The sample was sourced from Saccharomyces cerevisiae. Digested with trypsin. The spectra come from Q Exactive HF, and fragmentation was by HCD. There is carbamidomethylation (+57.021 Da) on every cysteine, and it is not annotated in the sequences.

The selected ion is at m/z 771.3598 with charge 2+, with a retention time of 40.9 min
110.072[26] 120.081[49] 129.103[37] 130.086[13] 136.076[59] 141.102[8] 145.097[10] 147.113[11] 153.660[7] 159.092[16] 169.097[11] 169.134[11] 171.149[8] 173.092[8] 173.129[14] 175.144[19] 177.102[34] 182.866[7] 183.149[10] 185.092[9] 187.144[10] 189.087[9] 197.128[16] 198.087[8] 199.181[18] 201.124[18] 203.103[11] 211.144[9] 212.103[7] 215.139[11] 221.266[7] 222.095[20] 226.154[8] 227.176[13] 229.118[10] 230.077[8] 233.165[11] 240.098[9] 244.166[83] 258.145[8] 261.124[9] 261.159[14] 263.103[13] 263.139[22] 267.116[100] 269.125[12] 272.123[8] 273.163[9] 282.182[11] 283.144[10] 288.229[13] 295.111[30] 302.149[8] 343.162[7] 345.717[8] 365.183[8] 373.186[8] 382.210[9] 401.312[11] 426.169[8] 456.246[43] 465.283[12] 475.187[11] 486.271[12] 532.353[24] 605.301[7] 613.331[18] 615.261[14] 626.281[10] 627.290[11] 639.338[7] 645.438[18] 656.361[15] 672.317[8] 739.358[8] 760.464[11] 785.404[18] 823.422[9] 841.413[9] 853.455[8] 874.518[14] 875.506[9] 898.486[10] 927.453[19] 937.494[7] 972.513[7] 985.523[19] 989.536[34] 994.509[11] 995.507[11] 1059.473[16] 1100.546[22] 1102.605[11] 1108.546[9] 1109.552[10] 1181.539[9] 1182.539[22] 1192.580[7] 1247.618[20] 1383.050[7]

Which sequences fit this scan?
MYFDSLESLPDPK [firm, 99%]

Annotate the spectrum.
267.116 a2, 244.166 y2, 136.076 Imm-Y, 120.081 Imm-F, 456.246 y4, 129.103 y1-H2O, 295.111 b2, 1100.546 y10, 1247.618 y11, 985.523 y9, 785.404 y7, 656.361 y6, 130.086 y1-NH3, 147.113 y1, 898.486 y8, 426.169 internal-YFD, 226.154 y2-H2O, 639.338 y6-NH3

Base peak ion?
The ion a2 gives the peak at m/z 267.116; it corresponds to the first 2 residues (MY), charge 1+, minus CO.

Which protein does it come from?
Ubiquitin-activating enzyme E1 1 (UBA1, P22515), residues 389 to 401.

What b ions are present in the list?
b2.

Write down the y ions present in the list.
y1, y2, y4, y6, y7, y8, y9, y10 and y11.